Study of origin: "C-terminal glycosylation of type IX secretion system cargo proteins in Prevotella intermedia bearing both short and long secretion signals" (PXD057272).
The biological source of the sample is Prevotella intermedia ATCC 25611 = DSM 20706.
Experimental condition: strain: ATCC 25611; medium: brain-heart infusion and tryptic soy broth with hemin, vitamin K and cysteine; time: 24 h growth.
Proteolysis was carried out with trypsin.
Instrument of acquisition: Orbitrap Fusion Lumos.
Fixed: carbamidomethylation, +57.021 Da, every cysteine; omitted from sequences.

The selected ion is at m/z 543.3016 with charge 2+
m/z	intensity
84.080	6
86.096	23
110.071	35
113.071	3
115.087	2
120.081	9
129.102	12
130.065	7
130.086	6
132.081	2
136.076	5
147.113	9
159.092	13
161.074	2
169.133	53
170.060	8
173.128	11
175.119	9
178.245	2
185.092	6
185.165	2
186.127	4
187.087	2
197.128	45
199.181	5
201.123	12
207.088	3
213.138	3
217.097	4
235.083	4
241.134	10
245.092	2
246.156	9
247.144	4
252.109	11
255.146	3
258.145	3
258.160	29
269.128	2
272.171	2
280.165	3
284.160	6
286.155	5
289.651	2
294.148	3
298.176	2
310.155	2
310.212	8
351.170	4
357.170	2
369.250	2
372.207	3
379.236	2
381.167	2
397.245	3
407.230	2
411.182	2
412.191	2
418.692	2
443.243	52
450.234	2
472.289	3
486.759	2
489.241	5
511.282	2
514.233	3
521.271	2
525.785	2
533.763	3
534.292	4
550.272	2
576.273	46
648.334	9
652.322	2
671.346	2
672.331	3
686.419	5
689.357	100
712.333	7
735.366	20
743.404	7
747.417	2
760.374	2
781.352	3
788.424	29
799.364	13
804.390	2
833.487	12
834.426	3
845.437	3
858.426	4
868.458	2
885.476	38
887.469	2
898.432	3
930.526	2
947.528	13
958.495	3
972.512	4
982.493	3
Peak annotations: {"immonium L/I": 86.10, "PV-CO internal": 169.13, "a2": 173.13, "y1": 175.12, "SP internal": 185.09, "PV internal": 197.13, "b2": 201.12, "y2": 246.16, "b3-H2O": 280.17, "SPV internal": 284.16, "b3": 298.18, "PVL internal": 310.21, "a4": 369.25, "b4-H2O": 379.24, "b4": 397.25, "y8++": 443.24, "y9++": 486.76, "y4": 489.24, "prec-H2O++": 534.29, "y5": 576.27, "y6-H2O": 671.35, "y6-NH3": 672.33, "y6": 689.36, "y7": 788.42, "y8-NH3": 868.46, "y8": 885.48, "y9": 972.51}
Proposed sequence: LSPVLSNEAR - very strong, 99%
Formula: C46H80N14O16
Monoisotopic mass: 1084.5877 Da
Intensity explained: 55%
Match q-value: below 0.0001
Precursor neutral mass: 1084.589 Da
Residues the ladder does not order: N7-E8
Probably co-isolated: WVSPTYGM[Oxidation]K, charge 2, m/z 542.76; its peaks: y1 147.11, b2 286.16, y2 294.15, y3 351.17, y4 514.23, y6 712.33, y7 799.36, y8 898.43